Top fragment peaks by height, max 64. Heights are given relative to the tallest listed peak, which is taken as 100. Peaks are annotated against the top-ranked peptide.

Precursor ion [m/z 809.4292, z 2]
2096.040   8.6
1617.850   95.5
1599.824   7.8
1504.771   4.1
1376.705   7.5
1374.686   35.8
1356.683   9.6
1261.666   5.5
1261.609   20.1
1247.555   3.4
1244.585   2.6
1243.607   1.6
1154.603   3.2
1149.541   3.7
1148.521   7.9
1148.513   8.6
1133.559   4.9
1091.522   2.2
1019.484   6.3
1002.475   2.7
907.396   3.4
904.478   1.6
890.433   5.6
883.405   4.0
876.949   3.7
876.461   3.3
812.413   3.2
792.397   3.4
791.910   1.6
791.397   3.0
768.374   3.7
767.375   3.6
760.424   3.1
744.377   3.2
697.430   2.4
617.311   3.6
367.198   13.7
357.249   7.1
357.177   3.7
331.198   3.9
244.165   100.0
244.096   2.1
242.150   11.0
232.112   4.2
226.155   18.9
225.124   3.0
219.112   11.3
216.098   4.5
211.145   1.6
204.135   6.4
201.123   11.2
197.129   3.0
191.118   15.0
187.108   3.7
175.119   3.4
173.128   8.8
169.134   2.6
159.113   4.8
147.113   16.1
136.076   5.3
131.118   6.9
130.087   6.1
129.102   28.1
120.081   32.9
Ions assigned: {"y1": 147.113, "y2": 244.165, "y3": 357.249, "y11": 1261.666, "y12": 1376.705, "y13": 1504.771, "b2": 242.150, "b3": 357.177, "b8": 890.433, "b9": 1019.484, "b10": 1148.521, "b11": 1261.609, "b12": 1374.686, "y1-18": 129.102, "y1-17": 130.087, "y2-18": 226.155, "y13-17^2": 744.377, "b2-17": 225.124, "b11-18": 1243.607, "b11-17": 1244.585, "b12-18": 1356.683, "p": 1617.850, "internal IP": 211.145, "F immonium": 120.081}
Peptide: LQDNGSKFEEIIPK, confident, 99%
Calculated mass: 1616.8410 Da | Precursor error: +1.8 ppm | Bond coverage: 9 of 13 | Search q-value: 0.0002 | Protein: Peptidase S9 prolyl oligopeptidase catalytic domain-containing protein (NEMVEDRAFT_v1g163628, A7RWV1) | Residues: 61-74 | Observed mass: 1616.844 Da

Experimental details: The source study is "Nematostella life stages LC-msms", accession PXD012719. Sampled organism(s): Nematostella vectensis. Protease: trypsin. Mass spectrometer used: Q Exactive. Multiply charged fragments may be listed at their singly charged m/z, since the data were charge-deconvoluted.